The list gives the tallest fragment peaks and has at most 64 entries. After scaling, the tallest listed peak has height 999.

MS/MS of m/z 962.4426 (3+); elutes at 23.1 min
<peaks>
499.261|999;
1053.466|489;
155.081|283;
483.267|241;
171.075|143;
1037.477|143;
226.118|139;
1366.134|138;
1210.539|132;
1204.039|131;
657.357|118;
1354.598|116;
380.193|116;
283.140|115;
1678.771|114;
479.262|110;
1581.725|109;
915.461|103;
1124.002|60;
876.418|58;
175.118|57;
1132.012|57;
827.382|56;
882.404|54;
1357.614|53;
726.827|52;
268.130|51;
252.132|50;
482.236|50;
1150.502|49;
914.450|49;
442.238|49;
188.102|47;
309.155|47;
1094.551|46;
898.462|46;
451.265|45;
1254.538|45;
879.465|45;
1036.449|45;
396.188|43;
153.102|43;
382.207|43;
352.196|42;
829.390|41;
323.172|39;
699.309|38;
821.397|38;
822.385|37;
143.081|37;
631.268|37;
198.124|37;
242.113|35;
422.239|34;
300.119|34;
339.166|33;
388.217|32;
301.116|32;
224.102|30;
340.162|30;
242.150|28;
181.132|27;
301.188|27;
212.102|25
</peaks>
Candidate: GPPGAVGSP[+15.9949]GVNGAP[+15.9949]GEAGRDGNPGNDGPP[+15.9949]GR [0.35]
Measured neutral mass: 2884.306 Da
Assignments:
<peaks>
499.261|999 y5;
1053.466|489 y11;
155.081|283 b2;
483.267|241 ?;
171.075|143 P[+15.9949]G internal;
1037.477|143 ?;
226.118|139 PGA internal;
1366.134|138 y30^2;
1210.539|132 ?;
1204.039|131 y26^2;
657.357|118 ?;
1354.598|116 ?;
380.193|116 b5;
283.140|115 ?;
1678.771|114 ?;
479.262|110 b6;
1581.725|109 y16;
915.461|103 ?;
1124.002|60 ?;
876.418|58 ?;
175.118|57 y1;
1132.012|57 y24^2;
827.382|56 ?;
882.404|54 y9;
1357.614|53 y30-17^2;
726.827|52 y15^2;
268.130|51 GPP[+15.9949] internal;
252.132|50 b3;
482.236|50 y5-17;
1150.502|49 y12-18;
914.450|49 ?;
442.238|49 y4;
188.102|47 ?;
309.155|47 b4;
1094.551|46 ?;
898.462|46 ?;
451.265|45 a6;
1254.538|45 ?;
879.465|45 ?;
1036.449|45 y11-17;
396.188|43 ?;
153.102|43 ?;
382.207|43 PGAVG internal;
352.196|42 a5;
829.390|41 ?;
323.172|39 PPGA internal;
699.309|38 ?;
821.397|38 ?;
822.385|37 ?;
143.081|37 P[+15.9949]G-28 internal;
631.268|37 ?;
198.124|37 ?;
242.113|35 GAP[+15.9949] internal;
422.239|34 PPGAV internal;
300.119|34 P[+15.9949]GE internal;
339.166|33 ?;
388.217|32 ?;
301.116|32 ?;
224.102|30 ?;
340.162|30 ?;
242.150|28 ?;
181.132|27 ?;
301.188|27 ?;
212.102|25 NP internal
</peaks>

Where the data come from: The specimen is from Homo sapiens. The sample was digested using trypsin. Measurements were performed with LTQ Orbitrap Velos as the instrument.